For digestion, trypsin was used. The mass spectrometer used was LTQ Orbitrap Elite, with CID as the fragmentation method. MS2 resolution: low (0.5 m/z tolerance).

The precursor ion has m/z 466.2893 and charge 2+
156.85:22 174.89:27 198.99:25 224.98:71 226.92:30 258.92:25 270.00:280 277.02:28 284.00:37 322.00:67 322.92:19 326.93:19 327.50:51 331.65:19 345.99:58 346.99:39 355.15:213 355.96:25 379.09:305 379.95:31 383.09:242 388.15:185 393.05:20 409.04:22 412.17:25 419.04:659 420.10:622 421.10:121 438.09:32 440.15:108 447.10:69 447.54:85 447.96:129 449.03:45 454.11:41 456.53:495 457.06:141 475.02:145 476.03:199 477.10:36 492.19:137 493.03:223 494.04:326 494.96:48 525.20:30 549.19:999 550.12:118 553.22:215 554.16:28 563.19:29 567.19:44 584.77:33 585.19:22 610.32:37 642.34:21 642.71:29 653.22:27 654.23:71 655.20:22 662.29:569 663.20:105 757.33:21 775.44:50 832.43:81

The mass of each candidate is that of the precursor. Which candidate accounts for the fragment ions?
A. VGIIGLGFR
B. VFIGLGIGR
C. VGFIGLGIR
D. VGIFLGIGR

A - VGIIGLGFR. Matched b and y ions per candidate: 17 for A, 3 for B, 6 for C and 9 for D.

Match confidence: secure, 99%
Assigned peaks: {"549.19": "y5", "662.29": "y6", "379.09": "y3", "270.00": "b3", "383.09": "b4", "553.22": "b6", "355.15": "a4", "388.15": "y7^2+", "457.06": "precursor-18^2+", "492.19": "y4", "550.12": "y5 13C", "440.15": "b5", "663.20": "y6 13C", "832.43": "y8", "322.00": "y2", "775.44": "y7", "610.32": "b7", "379.95": "y3 13C", "554.16": "b6 13C", "174.89": "y1", "412.17": "a5", "757.33": "b8"}